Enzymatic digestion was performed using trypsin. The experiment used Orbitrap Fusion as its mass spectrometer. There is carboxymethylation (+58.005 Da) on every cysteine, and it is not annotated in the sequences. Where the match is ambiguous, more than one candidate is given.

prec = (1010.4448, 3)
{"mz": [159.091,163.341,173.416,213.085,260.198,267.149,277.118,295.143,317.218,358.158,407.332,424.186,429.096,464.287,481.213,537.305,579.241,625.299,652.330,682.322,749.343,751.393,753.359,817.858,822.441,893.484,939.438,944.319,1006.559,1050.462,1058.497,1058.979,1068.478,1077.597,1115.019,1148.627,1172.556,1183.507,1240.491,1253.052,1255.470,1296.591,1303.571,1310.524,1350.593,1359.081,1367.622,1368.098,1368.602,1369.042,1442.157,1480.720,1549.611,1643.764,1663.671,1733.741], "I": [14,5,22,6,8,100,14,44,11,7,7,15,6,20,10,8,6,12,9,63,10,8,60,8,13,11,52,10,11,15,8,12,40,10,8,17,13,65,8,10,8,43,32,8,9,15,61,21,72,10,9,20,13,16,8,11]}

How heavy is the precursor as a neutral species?
That works out to 3028.313 Da: (m/z − 1.00728) × 3.

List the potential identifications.
FFETCDLDNDKYIALDEWAGCFGIK (prob. 0.99)

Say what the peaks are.
159.091,imm(W)
260.198,y2
267.149,a2
277.118,int(FE)
295.143,b2
317.218,y3
358.158,int(LDE)
424.186,b3
464.287,y4
625.299,y5
682.322,y6
753.359,y7
939.438,y8
1050.462,y9-H2O
1058.497,y18^2
1068.478,y9
1115.019,y19^2
1172.556,y20^2
1183.507,y10
1253.052,y21^2
1296.591,y11
1303.571,y22^2
1350.593,y12-NH3
1359.081,y23-H2O^2
1367.622,y12
1368.098,y23^2
1480.720,y13
1549.611,b12
1643.764,y14
1733.741,b14

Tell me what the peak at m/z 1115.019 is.
The annotation at m/z 1115.019 is y19^2, which stands for the last 19 residues (LDNDKYIALDEWAGCFGIK), charge 2+.